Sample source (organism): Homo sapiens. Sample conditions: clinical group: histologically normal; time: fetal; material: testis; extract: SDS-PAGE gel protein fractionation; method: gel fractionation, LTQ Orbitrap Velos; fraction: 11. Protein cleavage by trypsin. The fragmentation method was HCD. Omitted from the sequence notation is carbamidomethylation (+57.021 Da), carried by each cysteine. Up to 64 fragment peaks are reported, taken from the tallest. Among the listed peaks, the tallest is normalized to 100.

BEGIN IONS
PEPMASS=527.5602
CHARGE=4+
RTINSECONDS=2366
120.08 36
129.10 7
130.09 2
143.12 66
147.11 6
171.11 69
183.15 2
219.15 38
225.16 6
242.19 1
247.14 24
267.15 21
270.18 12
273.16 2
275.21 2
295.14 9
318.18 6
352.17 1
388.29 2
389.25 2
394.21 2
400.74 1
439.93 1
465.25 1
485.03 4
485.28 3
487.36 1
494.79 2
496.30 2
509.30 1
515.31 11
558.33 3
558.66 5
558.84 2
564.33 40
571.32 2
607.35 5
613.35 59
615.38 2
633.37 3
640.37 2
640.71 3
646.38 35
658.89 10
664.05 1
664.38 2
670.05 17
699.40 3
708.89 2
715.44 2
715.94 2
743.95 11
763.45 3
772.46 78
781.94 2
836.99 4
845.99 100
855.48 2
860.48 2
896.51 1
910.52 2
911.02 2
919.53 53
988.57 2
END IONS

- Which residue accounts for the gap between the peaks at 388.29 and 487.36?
  The match is valine (V): gap 99.07, residue mass 99.07.

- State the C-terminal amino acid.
  Lysine [K].

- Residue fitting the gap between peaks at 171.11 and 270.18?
  The spacing of 99.07 matches valine (V), whose residue mass is 99.07.

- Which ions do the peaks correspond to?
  {"845.99": "y15++", "772.46": "y14++", "171.11": "b2", "143.12": "a2", "613.35": "y16+++", "919.53": "y16++", "564.33": "y15+++", "219.15": "internal VF-CO", "120.08": "F immonium", "646.38": "y17+++", "247.14": "internal VF", "267.15": "internal FF-CO", "670.05": "y18+++", "270.18": "b3", "515.31": "y14+++", "743.95": "y13++", "658.89": "y11++", "295.14": "internal FF", "129.10": "y1-H2O", "318.18": "internal AVF", "147.11": "y1", "485.03": "y17++++", "836.99": "y15-H2O++", "763.45": "y14-H2O++", "485.28": "y17++++ 13C", "715.94": "y12++ 13C", "275.21": "y2", "911.02": "y16-NH3++", "860.48": "y7", "715.44": "y12++", "394.21": "internal VFF", "496.30": "y13+++", "615.38": "y10++", "558.84": "y9++", "388.29": "y3", "130.09": "y1-NH3", "988.57": "y8", "910.52": "y16-H2O++", "494.79": "y8++", "465.25": "internal AVFF", "487.36": "y4", "352.17": "internal FFG", "242.19": "a3"}

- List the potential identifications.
  - VAVFFGGLSIKKDEEVLKK, high